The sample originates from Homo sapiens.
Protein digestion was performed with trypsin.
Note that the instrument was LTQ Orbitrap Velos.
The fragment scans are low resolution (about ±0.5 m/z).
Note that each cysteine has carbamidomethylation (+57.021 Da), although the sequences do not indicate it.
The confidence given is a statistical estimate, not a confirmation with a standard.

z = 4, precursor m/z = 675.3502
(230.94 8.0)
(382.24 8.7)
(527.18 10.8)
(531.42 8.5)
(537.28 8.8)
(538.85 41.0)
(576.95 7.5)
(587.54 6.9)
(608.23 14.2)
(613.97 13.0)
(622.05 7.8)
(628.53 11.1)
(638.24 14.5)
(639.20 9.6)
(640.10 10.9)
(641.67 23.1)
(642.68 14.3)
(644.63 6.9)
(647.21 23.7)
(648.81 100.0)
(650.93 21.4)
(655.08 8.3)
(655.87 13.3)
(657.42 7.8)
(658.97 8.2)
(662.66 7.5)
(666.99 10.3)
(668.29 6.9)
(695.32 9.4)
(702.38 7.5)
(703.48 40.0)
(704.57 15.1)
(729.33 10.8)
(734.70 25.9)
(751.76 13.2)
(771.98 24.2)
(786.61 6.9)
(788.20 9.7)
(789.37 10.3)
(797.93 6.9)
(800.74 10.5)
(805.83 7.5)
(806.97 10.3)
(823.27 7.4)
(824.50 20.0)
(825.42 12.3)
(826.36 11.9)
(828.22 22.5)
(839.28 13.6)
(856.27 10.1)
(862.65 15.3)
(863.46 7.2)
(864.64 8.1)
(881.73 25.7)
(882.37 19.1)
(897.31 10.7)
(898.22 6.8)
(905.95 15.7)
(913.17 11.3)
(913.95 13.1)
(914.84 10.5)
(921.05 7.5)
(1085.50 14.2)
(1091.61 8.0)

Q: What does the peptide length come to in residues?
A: Residues: 24.

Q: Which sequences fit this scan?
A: LGQAEKTELDAHLENLLSKAECTK
Assignment confidence: 99%

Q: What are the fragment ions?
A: {"y4": 537.28, "y14³⁺": 538.85, "y5": 608.23, "b12²⁺ or y11²⁺": 647.21, "y12²⁺": 703.48, "y13²⁺": 771.98, "y7": 823.27, "y23³⁺": 862.65, "b16²⁺": 882.37, "b10": 1085.50}